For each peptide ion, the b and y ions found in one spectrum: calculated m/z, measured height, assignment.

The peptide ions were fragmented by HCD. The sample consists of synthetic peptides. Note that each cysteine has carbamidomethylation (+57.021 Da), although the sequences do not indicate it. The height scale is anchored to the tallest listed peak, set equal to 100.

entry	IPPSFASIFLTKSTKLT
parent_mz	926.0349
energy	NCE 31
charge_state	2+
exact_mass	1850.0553
|mz|Relative|label|
|---|---|---|
|1640.926|18|y15|
|1543.873|2|y14|
|1456.841|2|y13|
|1309.773|4|y12|
|1238.735|5|y11|
|1151.703|2|y10|
|1073.603|1|b10|
|1038.619|6|y9|
|960.519|4|b9|
|891.551|3|y8|
|869.493|100|y16 2+|
|866.506|6|b16 2+|
|820.967|10|y15 2+|
|813.451|2|b8|
|809.964|43|b15 2+|
|778.467|5|y7|
|700.366|4|b7|
|677.419|3|y6|
|613.334|4|b6|
|549.324|3|y5|
|542.297|3|b5|
|462.292|2|y4|
|395.229|1|b4|
|361.245|3|y3|
|308.197|1|b3|
|211.144|19|b2|
$$$$

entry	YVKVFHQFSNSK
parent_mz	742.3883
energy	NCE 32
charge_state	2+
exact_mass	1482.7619
|mz|Relative|label|
|---|---|---|
|1250.632|14|b10|
|1221.637|60|y10|
|1093.542|71|y9|
|994.474|97|y8|
|847.406|60|y7|
|774.430|17|b6|
|660.857|32|y11 2+|
|611.322|100|y10 2+|
|582.288|29|y5|
|490.302|44|b4|
|435.220|19|y4|
|263.139|14|b2|
|147.113|32|y1|
$$$$

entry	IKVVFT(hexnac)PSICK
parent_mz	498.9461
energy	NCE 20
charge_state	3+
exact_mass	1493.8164
|mz|Relative|label|
|---|---|---|
|604.312|68|y5|
|587.392|23|b5|
|507.260|3|y4|
|440.323|33|b4|
|420.228|3|y3|
|341.255|44|b3|
|307.143|12|y2|
|302.660|31|y5 2+|
|242.186|100|b2|
|147.113|7|y1|
$$$$

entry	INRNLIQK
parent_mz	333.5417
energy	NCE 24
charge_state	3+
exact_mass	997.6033
|mz|Relative|label|
|---|---|---|
|611.362|22|b5|
|501.340|1|y4|
|498.278|14|b4|
|443.267|100|y7 2+|
|388.255|9|y3|
|386.245|7|y6 2+|
|384.235|2|b3|
|306.185|2|b5 2+|
|275.171|7|y2|
|251.173|1|y4 2+|
|249.643|2|b4 2+|
|228.134|1|b2|
|147.113|11|y1|
$$$$

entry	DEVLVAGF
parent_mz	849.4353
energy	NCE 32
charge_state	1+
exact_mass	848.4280
|mz|Relative|label|
|---|---|---|
|556.298|4|b5|
|457.229|32|b4|
|393.213|2|y4|
|344.145|100|b3|
|294.145|4|y3|
|245.077|50|b2|
|223.108|5|y2|
|166.086|3|y1|
$$$$

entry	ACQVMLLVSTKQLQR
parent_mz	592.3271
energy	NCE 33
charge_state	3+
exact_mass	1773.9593
|mz|Relative|label|
|---|---|---|
|1316.772|16|y11|
|1185.731|17|y10|
|1072.647|37|y9|
|959.563|70|y8|
|860.495|100|y7|
|852.468|4|y14 2+|
|816.411|1|b7|
|773.463|44|y6|
|772.453|41|y13 2+|
|708.424|54|y12 2+|
|672.415|19|y5|
|658.890|74|y11 2+|
|544.320|27|y4|
|536.827|37|y9 2+|
|480.285|27|y8 2+|
|459.202|5|b4|
|430.751|22|y7 2+|
|416.262|14|y3|
|387.235|5|y6 2+|
|360.134|23|b3|
|336.711|2|y5 2+|
|303.178|8|y2|
|232.075|63|b2|
|175.119|30|y1|
$$$$

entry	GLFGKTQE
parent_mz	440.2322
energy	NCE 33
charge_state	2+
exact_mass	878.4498
|mz|Relative|label|
|---|---|---|
|709.352|57|y6|
|604.345|1|b6|
|562.283|100|y5|
|505.262|22|y4|
|503.298|1|b5|
|377.167|23|y3|
|355.179|8|y6 2+|
|276.119|13|y2|
|171.113|31|b2|
|148.060|22|y1|
$$$$

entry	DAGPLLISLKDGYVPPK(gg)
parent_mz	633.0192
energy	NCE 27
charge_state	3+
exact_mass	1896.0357
|mz|Relative|label|
|---|---|---|
|1343.721|4|b13|
|1330.737|1|y11|
|1217.652|2|y10|
|1180.657|1|b12|
|1017.536|1|y8|
|855.993|8|y15 2+|
|827.482|4|y14 2+|
|722.414|2|y12 2+|
|680.398|2|b7|
|672.364|1|b13 2+|
|665.872|3|y11 2+|
|609.330|2|y10 2+|
|567.314|5|b6|
|554.330|3|y4|
|455.261|100|y3|
|454.230|2|b5|
|358.208|15|y2|
|341.146|1|b4|
|261.156|4|y1|
|244.093|4|b3|
|228.134|5|y3 2+|
|187.071|15|b2|
$$$$

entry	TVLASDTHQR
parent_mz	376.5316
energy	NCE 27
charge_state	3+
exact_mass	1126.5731
|mz|Relative|label|
|---|---|---|
|814.380|50|y7|
|743.343|100|y6|
|656.311|25|y5|
|541.284|39|y4|
|464.236|50|y8 2+|
|440.236|20|y3|
|407.694|84|y7 2+|
|372.175|70|y6 2+|
|328.659|12|y5 2+|
|314.207|3|b3|
|303.178|19|y2|
|271.146|19|y4 2+|
|220.622|8|y3 2+|
|201.123|45|b2|
|175.119|11|y1|
$$$$

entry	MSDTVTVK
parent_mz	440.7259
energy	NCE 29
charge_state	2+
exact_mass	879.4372
|mz|Relative|label|
|---|---|---|
|749.404|100|y7|
|662.372|37|y6|
|547.345|17|y5|
|446.297|5|y4|
|347.229|17|y3|
|334.107|2|b3|
|246.181|7|y2|
|219.080|11|b2|
|147.113|8|y1|
$$$$

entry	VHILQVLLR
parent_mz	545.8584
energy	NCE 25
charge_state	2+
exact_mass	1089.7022
|mz|Relative|label|
|---|---|---|
|916.598|3|b8|
|854.582|100|y7|
|803.514|3|b7|
|741.498|50|y6|
|690.430|3|b6|
|628.414|16|y5|
|591.361|3|b5|
|500.355|5|y4|
|496.324|49|y8 2+|
|463.303|7|b4|
|401.287|4|y3|
|350.219|37|b3|
|288.203|4|y2|
|237.135|74|b2|
|175.119|4|y1|
$$$$

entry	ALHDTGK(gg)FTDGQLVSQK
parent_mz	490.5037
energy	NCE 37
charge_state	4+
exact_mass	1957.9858
|mz|Relative|label|
|---|---|---|
|1085.537|3|b9|
|984.490|6|b8|
|837.421|14|b7|
|819.410|2|y14 2+|
|693.326|2|b12 2+|
|629.297|4|b11 2+|
|600.786|6|b10 2+|
|595.283|9|b6|
|574.356|33|y5|
|543.272|4|b9 2+|
|538.262|13|b5|
|461.272|71|y4|
|437.214|21|b4|
|419.214|5|b7 2+|
|362.203|100|y3|
|322.187|29|b3|
|287.682|1|y5 2+|
|275.171|12|y2|
|231.140|3|y4 2+|
|185.128|4|b2|
|147.113|27|y1|
$$$$

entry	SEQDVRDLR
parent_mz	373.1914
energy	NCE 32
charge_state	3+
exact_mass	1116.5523
|mz|Relative|label|
|---|---|---|
|515.767|15|y8 2+|
|451.246|31|y7 2+|
|403.230|6|y3|
|387.217|10|y6 2+|
|329.703|79|y5 2+|
|288.203|100|y2|
|280.169|5|y4 2+|
|217.082|9|b2|
|175.119|14|y1|
$$$$